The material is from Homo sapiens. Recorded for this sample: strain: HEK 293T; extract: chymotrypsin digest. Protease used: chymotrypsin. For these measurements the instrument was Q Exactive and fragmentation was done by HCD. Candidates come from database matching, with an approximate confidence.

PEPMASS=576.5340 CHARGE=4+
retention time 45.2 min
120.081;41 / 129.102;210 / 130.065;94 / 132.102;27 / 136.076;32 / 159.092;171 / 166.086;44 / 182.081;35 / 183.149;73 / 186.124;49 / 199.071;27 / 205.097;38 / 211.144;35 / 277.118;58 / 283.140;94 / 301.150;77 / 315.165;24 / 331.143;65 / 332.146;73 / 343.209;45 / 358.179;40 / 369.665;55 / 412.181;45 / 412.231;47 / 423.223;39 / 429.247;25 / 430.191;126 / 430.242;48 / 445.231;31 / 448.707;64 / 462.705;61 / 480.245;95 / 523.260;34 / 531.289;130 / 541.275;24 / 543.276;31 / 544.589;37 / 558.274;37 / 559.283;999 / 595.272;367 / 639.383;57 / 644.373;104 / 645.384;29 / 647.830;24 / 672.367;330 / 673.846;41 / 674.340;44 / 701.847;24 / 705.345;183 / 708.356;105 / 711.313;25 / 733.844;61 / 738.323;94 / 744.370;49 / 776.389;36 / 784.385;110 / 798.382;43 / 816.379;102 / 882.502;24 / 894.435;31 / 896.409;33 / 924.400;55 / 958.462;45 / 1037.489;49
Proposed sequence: RSVSELPIM[Oxidation]HQDWLN[Deamidated]GKEF
Probability correct: 0.98
Formula: C102H155N27O32S | Mass error: +0.7 ppm | Matched intensity: 70% | Cleavages seen: 12 of 18 | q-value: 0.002 | Precursor neutral mass: 2302.107 Da | Order not fixed by the main ion series: R1-V3, P7-I8, M9-Q11, K17-E18
Marked peaks: {"imm. F": 120.081, "imm. W": 159.092, "y1": 166.086, "int(LP-28)": 183.149, "int(GK)": 186.124, "int(LP)": 211.144, "y2-18": 277.118, "int(N[Deamidated]GK)": 301.150, "int(GKE)": 315.165, "b3": 343.209, "int(PIM[Oxidation])": 358.179, "b4-18": 412.231, "y3": 423.223, "int(N[Deamidated]GKE)": 430.191, "b4": 430.242, "y4": 480.245, "a5": 531.289, "b5-18": 541.275, "y13^3": 544.589, "b5": 559.283, "y5": 595.272, "a6": 644.373, "b11^2": 647.830, "b6": 672.367, "b12^2": 705.345, "y6": 708.356, "y11^2": 711.313, "int(PIM[Oxidation]HQD)": 738.323, "y13-64^2": 784.385, "b13^2": 798.382, "y13^2": 816.379, "b8": 882.502, "y7": 894.435}